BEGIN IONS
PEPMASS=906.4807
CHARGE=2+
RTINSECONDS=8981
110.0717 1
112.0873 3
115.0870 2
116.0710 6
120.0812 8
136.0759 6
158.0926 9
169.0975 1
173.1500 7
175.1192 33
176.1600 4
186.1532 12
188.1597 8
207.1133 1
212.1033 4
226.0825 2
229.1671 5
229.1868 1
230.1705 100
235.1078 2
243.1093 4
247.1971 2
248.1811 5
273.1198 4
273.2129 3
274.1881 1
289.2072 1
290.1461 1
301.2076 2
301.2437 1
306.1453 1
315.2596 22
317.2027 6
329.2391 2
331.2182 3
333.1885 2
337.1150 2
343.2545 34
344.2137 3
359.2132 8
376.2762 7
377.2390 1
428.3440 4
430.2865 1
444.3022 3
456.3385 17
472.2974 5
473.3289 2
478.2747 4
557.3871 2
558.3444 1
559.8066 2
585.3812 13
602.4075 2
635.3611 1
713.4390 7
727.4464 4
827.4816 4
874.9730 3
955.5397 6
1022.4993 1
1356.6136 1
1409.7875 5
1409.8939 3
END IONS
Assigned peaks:
y1+ 175.12
y2+ 290.15
y11+ 1356.61
b1+ 343.25
b2+ 456.34
b3+ 585.38
b4+ 713.44
b5+ 827.48
b6+ 955.54
y1-NH3+ 158.09
y2-NH3+ 273.12
a1+ 315.26
a2+ 428.34
a3+ 557.39
int. SF-CO 207.11
int. SF 235.11
int. QN 243.11
int. SFA 306.15
imm. R-NH3 112.09
imm. F 120.08
imm. Y 136.08
tag ion 230.17
Assignment: [TMT6plex]-LIEQNQYSFAVDR
Match confidence: 99%
Could also be: none
Modifications: a TMT 6/10/11-plex tag on the N-terminus; Formula: C78[13C]4H127N20[15N]O25; Calculated mass: 1810.9417 Da; Precursor error: +2.9 ppm; Matched intensity: 67%; Bonds covered: 8 of 12; Protein: Large ribosomal subunit protein uL23c (rpl23, Q4G363); Location: 24-36; Organism: Emiliania huxleyi; Measured neutral mass: 1810.947 Da

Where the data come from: Derived from Emiliania huxleyi. The proteins had been digested by trypsin. The instrument was Q Exactive HF, and the fragmentation method was HCD.